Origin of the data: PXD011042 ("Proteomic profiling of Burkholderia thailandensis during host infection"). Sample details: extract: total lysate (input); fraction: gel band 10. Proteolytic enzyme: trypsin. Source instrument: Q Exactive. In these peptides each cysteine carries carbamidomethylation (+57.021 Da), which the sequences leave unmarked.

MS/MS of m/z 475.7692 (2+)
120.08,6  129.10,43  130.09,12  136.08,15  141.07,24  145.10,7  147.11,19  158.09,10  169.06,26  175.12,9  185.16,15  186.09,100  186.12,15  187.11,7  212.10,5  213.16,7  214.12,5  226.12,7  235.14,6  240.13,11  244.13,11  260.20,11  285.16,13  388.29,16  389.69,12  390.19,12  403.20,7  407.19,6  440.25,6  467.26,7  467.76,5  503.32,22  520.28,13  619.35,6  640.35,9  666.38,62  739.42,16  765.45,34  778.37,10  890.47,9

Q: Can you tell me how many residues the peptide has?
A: Residues: 8.

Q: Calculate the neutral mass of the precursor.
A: It is 949.524 Da, since (m/z − 1.00728) × 2 gives that value.

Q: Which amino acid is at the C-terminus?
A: Lysine (K).

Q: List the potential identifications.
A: {"ANVYDKLK": "very strong, 99%"}

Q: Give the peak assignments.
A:
- 147.11: y1 +K
- 260.20: y2 +L
- 388.29: y3 +K
- 503.32: y4 +D
- 666.38: y5 +Y
- 765.45: y6 +V
- 440.25: y7²⁺ +N
- 186.09: b2 +AN
- 285.16: b3 +V
- 129.10: y1-H2O
- 130.09: y1-NH3
- 169.06: b2-NH3
- 158.09: a2
- 186.12: internal NV-CO
- 214.12: internal NV
- 244.13: internal DK
- 407.19: internal YDK
- 520.28: internal YDKL
- 136.08: Y immonium

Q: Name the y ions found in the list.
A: y1, y2, y3, y4, y5, y6 and y7.

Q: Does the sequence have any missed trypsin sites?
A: The missed-cleavage count is 1, with no cut after K6.

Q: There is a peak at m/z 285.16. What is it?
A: Ion b3 is the peak at m/z 285.16: the first 3 residues (ANV), charge 1+.